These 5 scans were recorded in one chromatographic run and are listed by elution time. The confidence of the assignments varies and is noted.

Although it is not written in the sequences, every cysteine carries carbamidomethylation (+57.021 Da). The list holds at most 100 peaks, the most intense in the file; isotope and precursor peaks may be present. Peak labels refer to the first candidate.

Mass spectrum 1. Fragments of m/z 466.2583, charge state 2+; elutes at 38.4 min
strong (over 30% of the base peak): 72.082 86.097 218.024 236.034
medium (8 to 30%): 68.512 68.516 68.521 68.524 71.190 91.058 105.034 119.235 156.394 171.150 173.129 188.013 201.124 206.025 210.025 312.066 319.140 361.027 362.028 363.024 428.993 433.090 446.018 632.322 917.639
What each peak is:
632.322 → y6+
201.124 → b2+ +SL
173.129 → a2+
72.082 → immonium V
86.097 → immonium L/I
Likeliest peptide: SLVPETSAK, probability 40%; else something else, probability 60%

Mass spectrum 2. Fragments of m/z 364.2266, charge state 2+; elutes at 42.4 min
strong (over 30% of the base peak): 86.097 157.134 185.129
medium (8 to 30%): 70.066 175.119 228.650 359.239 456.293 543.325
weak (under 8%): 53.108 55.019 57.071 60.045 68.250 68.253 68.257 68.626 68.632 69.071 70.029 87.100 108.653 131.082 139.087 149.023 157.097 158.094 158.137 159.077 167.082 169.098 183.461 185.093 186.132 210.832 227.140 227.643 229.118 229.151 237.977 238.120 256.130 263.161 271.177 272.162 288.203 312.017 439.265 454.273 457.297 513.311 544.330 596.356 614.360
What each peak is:
175.119 → y1+ +R
288.203 → y2+ +L
359.239 → y3+ +A
456.293 → y4+ +P
228.650 → y4++
543.325 → y5+ +S
614.360 → y6+ +A
185.129 → b2+ +LA
272.162 → b3+ +S
158.094 → y1-NH3+
271.177 → y2-NH3+
439.265 → y4-NH3+
263.161 → y5-H2O++
596.356 → y6-H2O+
157.134 → a2+
131.082 → internal AS-CO
157.097 → internal SP-CO
159.077 → internal AS
167.082 → internal SP-H2O
169.098 → internal PA
185.093 → internal SP
238.120 → internal ASP-H2O
256.130 → internal ASP
60.045 → immonium S
70.066 → immonium P
86.097 → immonium L/I
87.100 → immonium L/I iso1
158.137 → a2+ iso1
186.132 → b2+ iso1
229.151 → y4++ iso1
457.297 → y4+ iso1
544.330 → y5+ iso1
Likeliest peptide: LASPALR, probability 90%
Mods: none
Chemical formula: C32H58N10O9
Monoisotopic mass: 726.4388 Da
Cleavages seen: 6 of 6
Residues whose order the peaks leave open: none

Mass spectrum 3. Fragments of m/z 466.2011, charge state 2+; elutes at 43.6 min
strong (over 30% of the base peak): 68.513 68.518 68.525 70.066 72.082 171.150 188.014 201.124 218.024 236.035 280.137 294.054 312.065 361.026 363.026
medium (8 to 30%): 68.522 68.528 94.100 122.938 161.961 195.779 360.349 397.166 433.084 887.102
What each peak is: no ion series assigned
Likeliest peptide: no confident match

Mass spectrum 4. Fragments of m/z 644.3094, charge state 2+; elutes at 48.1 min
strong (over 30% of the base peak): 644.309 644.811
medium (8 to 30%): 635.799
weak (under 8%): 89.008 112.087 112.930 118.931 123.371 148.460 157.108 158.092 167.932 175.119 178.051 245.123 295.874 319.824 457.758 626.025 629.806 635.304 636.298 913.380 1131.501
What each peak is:
175.119 → y1+ +R
1131.501 → y10+
913.380 → b8+
157.108 → y1-H2O+
158.092 → y1-NH3+
245.123 → y2-NH3+
635.304 → parent-H2O++
635.799 → parent-NH3++
644.309 → parent++
112.087 → immonium R-NH3
636.298 → parent-NH3++ iso1
644.811 → parent++ iso1
Likeliest peptide: RSTSSFSCLSR, probability 85%; else something else, probability 15%
Mods: only the fixed ones
Chemical formula: C51H86N18O19S
Monoisotopic mass: 1286.6037 Da
Cleavages seen: 3 of 10
Organism: Homo sapiens
Residues whose order the peaks leave open: S2-C8, L9-S10

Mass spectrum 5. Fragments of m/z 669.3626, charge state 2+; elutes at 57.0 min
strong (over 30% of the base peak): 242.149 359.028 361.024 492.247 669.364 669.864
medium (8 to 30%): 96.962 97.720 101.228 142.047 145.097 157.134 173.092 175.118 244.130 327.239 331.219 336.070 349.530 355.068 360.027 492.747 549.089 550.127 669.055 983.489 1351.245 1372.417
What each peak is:
175.118 → y1+ +R
331.219 → y2+ +R
983.489 → y8+
492.247 → y8++
242.149 → b3+ +ALG
157.134 → a2+
669.364 → parent++
492.747 → y8++ iso1
669.864 → parent++ iso1
Likeliest peptide: ALGLPPAEEERR, probability 85%; else something else, probability 15%
Mods: none
Chemical formula: C57H96N18O19
Monoisotopic mass: 1336.7099 Da
Cleavages seen: 4 of 11
Organism: Chlamydomonas reinhardtii
Residues whose order the peaks leave open: A1-G3, P5-E10

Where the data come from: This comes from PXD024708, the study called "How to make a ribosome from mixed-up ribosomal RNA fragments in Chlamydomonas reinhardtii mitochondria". The biological material was derived from Chlamydomonas reinhardtii. The study characterises the mitochondrial ribosome of the green alga Chlamydomonas reinhardtii by biochemistry, cryo-EM, cryo-ET and amiRNA knockdowns. Mitoribosomes were isolated from purified mitochondria by sucrose density gradients, and gradient fractions were analysed by nanoLC-MS/MS to identify their protein composition. Only one run is deposited here. Digestion of the proteins employed trypsin. Acquired on Q Exactive.